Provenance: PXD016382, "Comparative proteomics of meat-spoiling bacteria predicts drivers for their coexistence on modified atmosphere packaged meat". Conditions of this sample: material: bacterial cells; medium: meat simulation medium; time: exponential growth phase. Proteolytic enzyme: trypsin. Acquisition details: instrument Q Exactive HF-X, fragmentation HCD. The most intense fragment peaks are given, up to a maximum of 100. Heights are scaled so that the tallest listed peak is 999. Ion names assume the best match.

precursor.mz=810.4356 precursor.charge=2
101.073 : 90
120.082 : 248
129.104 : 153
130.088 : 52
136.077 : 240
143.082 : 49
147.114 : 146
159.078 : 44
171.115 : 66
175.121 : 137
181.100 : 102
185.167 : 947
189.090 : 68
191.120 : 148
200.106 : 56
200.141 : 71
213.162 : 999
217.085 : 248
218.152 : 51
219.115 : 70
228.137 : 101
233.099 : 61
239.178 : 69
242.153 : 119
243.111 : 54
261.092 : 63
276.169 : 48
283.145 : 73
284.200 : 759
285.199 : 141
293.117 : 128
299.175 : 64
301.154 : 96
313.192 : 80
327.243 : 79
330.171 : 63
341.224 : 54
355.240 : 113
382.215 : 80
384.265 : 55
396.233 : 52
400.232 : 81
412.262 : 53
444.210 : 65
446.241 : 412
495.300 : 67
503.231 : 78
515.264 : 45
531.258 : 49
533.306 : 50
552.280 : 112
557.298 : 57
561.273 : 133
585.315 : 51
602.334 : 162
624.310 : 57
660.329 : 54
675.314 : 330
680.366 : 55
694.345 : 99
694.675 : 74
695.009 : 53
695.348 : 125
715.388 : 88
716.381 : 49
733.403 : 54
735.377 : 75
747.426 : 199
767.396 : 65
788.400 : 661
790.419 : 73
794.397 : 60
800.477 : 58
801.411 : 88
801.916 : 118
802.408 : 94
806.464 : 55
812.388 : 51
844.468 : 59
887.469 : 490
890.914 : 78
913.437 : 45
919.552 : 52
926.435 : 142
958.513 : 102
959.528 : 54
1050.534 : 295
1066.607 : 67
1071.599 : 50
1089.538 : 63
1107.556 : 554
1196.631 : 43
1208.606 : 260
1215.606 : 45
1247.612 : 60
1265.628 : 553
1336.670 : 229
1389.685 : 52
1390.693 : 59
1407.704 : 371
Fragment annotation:
175.121,y1 +R
446.241,y4 +GS[+27.9949]V
561.273,y5 +D
675.314,y6 +N
788.400,y7 +L
887.469,y8 +V
1050.534,y9 +Y
1107.556,y10 +G
1208.606,y11 +T
1265.628,y12 +G
1336.670,y13 +A
1407.704,y14 +A
213.162,b2 +IV
284.200,b3 +A
355.240,b4 +A
412.262,b5 +G
733.403,b8 +TGY
1089.538,y10-18
1247.612,y12-18
624.310,y12-18^2
660.329,y13-17^2
1389.685,y14-18
695.348,y14-18^2
495.300,b6-18
715.388,b8-18
185.167,a2
327.243,a4
384.265,a5
801.916,parent-17^2
143.082,AA internal
159.078,GT internal
171.115,VA internal
200.106,AAG internal
200.141,LN-28 internal
228.137,LN internal
242.153,VAA internal
299.175,VAAG internal
301.154,AAGT internal
136.077,imm. Y
1390.693,y14-18 iso1
ID: IVAAGTGYVLNDGS[+27.9949]VR
Estimated probability: 85%
Formula: C70H114N20O24 | Calculated mass: 1618.8315 Da | Explained intensity: 65% | Cleavages seen: 12 of 15 | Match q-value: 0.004 | Precursor neutral mass: 1618.857 Da | Residues the ladder does not order: I1-V2, G13-V15